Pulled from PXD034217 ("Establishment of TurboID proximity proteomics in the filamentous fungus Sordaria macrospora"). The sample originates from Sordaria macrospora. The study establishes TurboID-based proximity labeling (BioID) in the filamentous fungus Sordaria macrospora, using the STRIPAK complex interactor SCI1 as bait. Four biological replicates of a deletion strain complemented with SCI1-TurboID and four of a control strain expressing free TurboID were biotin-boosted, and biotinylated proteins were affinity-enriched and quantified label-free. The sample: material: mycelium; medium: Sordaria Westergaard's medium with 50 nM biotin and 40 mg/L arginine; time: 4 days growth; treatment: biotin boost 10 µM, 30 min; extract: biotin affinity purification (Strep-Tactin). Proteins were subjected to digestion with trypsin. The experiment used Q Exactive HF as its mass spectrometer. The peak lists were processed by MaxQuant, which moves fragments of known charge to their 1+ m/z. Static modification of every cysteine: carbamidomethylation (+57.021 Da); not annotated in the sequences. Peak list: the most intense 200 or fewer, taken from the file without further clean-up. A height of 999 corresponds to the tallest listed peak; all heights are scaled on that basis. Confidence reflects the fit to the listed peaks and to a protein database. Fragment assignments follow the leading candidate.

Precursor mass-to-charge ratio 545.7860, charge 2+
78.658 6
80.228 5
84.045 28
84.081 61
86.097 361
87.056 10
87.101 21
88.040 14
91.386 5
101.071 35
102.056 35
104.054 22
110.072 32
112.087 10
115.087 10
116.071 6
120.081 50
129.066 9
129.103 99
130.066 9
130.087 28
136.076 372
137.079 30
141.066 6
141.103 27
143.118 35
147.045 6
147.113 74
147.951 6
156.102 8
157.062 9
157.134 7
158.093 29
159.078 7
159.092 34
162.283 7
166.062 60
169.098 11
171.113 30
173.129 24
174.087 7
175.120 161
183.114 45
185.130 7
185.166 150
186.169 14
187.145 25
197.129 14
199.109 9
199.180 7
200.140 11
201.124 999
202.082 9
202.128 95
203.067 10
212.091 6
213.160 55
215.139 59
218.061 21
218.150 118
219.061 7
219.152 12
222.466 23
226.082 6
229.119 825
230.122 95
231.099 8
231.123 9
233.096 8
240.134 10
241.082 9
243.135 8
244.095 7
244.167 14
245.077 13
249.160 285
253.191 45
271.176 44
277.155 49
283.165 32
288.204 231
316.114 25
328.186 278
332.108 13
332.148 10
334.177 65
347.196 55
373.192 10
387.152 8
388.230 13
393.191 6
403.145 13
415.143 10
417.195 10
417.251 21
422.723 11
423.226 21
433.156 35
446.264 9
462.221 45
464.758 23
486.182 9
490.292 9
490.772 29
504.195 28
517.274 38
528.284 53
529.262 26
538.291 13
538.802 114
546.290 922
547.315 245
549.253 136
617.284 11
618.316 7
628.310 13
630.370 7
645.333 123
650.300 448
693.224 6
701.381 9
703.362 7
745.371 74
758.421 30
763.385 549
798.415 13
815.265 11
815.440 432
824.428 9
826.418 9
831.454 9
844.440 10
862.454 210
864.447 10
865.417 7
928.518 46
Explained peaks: 147.113: y1 +K | 218.150: y2 +A | 347.196: y3 +E | 462.221: y4 +D | 549.253: y5 +S | 650.300: y6 +T | 763.385: y7 +L | 862.454: y8 +V | 229.119: b2 +DL | 328.186: b3 +V | 129.103: y1-H2O | 130.087: y1-NH3 | 200.140: y2-H2O | 745.371: y7-H2O | 373.192: y7-H2O²⁺ | 844.440: y8-H2O | 422.723: y8-H2O²⁺ | 88.040: a1 | 201.124: a2 | 185.166: int. LV-CO | 187.145: int. LT-CO | 197.129: int. LT-H2O | 203.067: int. SD | 213.160: int. LV | 215.139: int. LT | 245.077: int. DE | 316.114: int. DEA | 332.108: int. SDE | 403.145: int. SDEA | 433.156: int. TSDE | 84.045: E-H2O immonium | 84.081: K-NH3 immonium | 86.097: L/I immonium | 102.056: E immonium | 87.101: L/I immonium M+1 | 186.169: int. LV-CO M+1 | 202.128: a2 M+1 | 219.152: y2 M+1 | 230.122: b2 M+1 | 231.123: b2 M+2
Rank 1: DLVLTSDEAK
Match probability: 99%
Alternatives: -
Mods: none
Monoisotopic mass: 1089.5554 Da
Explained intensity: 54%
Backbone bonds with an ion: 8 of 9
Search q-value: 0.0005
From protein: Isoleucine--tRNA ligase, cytoplasmic (SMACR_07812, A0A8S8ZH26)
Organism: Sordaria macrospora
Measured neutral mass: 1089.557 Da
Order taken from the database: D1-L2